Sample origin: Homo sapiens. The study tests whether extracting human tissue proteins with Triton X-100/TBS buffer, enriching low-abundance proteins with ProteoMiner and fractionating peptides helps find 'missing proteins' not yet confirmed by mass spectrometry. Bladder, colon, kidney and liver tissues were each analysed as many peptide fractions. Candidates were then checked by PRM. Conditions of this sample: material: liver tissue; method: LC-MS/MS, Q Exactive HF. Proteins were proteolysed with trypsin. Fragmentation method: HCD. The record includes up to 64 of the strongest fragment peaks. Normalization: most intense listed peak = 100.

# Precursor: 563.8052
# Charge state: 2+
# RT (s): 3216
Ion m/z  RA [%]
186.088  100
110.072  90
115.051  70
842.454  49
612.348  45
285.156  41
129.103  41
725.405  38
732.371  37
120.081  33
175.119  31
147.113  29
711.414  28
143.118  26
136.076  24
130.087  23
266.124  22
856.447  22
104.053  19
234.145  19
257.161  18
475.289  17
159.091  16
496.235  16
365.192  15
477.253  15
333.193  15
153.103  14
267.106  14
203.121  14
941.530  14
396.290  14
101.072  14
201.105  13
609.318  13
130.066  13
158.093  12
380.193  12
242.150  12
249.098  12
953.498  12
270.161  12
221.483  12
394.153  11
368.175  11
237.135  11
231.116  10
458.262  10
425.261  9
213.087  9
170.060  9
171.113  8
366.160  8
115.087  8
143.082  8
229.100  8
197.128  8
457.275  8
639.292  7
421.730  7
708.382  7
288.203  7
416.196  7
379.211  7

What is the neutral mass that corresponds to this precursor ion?
The calculation (m/z − 1.00728) × 2 returns 1125.596 Da.

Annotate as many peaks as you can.
147.113 y1, 234.145 y2, 475.289 y4, 612.348 y5, 711.414 y6, 842.454 y7, 421.730 y7^2, 941.530 y8, 115.051 b1, 186.088 b2, 285.156 b3, 416.196 b4, 129.103 y1-H2O, 130.087 y1-NH3, 457.275 y4-H2O, 458.262 y4-NH3, 158.093 a2, 257.161 a3, 143.118 int. AV-CO, 171.113 int. AV, 203.121 int. VM-CO, 231.116 int. VM, 237.135 int. VH, 242.150 int. QL, 266.124 int. HQ, 365.192 int. VHQ, 368.175 int. MVH, 379.211 int. HQL, 496.235 int. MVHQ, 101.072 immonium Q, 104.053 immonium M, 110.072 immonium H

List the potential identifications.
[+43.0058]-AAVMVHQLSK (firm)

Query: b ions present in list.
b1, b2, b3 and b4.

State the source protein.
Catenin beta-1 (CTNNB1, P35222), residues 171 to 180.